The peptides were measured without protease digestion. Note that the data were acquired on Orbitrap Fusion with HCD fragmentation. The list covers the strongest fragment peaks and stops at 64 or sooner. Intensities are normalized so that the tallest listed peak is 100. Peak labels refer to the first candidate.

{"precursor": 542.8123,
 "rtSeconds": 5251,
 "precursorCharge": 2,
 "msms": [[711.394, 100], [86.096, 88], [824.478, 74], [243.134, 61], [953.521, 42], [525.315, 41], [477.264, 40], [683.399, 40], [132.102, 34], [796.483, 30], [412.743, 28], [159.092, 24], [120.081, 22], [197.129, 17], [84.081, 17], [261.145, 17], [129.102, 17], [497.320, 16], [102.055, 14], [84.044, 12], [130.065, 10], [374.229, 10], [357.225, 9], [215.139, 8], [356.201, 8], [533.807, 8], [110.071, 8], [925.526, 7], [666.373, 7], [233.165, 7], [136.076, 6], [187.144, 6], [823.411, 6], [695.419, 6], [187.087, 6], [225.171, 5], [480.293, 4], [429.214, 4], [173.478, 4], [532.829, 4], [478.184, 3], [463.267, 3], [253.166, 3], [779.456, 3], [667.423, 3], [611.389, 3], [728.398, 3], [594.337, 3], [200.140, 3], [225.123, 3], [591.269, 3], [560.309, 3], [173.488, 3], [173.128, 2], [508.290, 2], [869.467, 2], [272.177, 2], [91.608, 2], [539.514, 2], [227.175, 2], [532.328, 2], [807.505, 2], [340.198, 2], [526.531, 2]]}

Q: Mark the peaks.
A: 84.044 immonium E-H2O, 86.096 immonium L/I, 102.055 immonium E, 132.102 y1, 159.092 immonium W, 243.134 y2-H2O, 253.166 b2-NH3, 261.145 y2, 340.198 b3-NH3, 356.201 b6++, 357.225 b3, 374.229 y3, 412.743 b7++, 429.214 WLE internal, 477.264 b8++, 497.320 a5, 508.290 b5-NH3, 525.315 b5, 533.807 precursor-H2O++, 560.309 y4, 683.399 a6, 711.394 b6, 728.398 y6, 796.483 a7, 824.478 b7, 925.526 a8, 953.521 b8

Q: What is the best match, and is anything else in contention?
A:
* RLSPAWLEL | 0.99